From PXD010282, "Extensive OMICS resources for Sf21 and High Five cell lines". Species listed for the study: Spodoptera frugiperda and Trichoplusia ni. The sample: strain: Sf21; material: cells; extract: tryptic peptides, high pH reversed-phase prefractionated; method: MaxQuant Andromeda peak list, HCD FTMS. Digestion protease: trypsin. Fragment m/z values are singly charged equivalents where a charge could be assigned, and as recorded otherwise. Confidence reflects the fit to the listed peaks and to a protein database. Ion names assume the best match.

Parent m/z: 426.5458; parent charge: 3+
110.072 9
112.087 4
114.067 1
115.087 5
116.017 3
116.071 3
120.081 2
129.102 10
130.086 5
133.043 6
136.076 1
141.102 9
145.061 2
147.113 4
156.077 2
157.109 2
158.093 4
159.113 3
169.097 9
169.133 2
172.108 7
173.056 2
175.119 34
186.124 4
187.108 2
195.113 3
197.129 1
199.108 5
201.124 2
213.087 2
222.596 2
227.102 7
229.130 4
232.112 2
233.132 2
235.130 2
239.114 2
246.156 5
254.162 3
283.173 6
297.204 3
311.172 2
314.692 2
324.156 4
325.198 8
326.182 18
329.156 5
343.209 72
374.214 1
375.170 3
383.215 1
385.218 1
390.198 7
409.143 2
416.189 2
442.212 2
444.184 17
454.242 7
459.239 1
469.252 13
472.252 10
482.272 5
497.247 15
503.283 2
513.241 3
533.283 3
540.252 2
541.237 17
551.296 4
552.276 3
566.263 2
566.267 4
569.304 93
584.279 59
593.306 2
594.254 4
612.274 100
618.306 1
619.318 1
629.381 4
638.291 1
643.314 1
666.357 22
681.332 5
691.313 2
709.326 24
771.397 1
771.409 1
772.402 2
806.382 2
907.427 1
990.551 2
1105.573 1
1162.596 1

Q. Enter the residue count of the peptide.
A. Peptide length = 12 residues.

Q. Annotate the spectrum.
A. 112.087 = immonium R-NH3; 141.102 = int PA-CO; 145.061 = a(2); 157.109 = y(1)-H2O; 158.093 = y(1)-NH3; 169.097 = int PA; 172.108 = y(3)(2+); 173.056 = b(2); 175.119 = y(1); 195.113 = int PP; 199.108 = int PE-CO; 222.596 = b(4)(2+); 227.102 = int PE; 229.130 = y(2)-NH3; 246.156 = y(2); 254.162 = int RP; 324.156 = int PPE; 325.198 = y(3)-H2O; 326.182 = y(3)-NH3; 329.156 = int GDR; 343.209 = y(3); 416.189 = a(4); 444.184 = b(4); 454.242 = y(4)-H2O; 472.252 = y(4); 513.241 = a(5); 541.237 = b(5); 551.296 = y(5)-H2O; 552.276 = y(5)-NH3; 569.304 = y(5); 584.279 = a(6); 612.274 = b(6); 666.357 = y(6); 681.332 = a(7); 691.313 = b(7)-H2O; 709.326 = b(7); 806.382 = b(8); 990.551 = y(9); 1105.573 = y(10); 1162.596 = y(11)

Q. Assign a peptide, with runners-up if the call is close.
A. DGDRPAPPEPAR
Confidence: near certain, 99%

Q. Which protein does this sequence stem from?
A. Eukaryotic translation initiation factor 4B (LOC118270046, A0A9R0D660, Spodoptera frugiperda), residues 233 to 244 (shared; other genes: 1).

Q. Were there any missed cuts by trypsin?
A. It has none.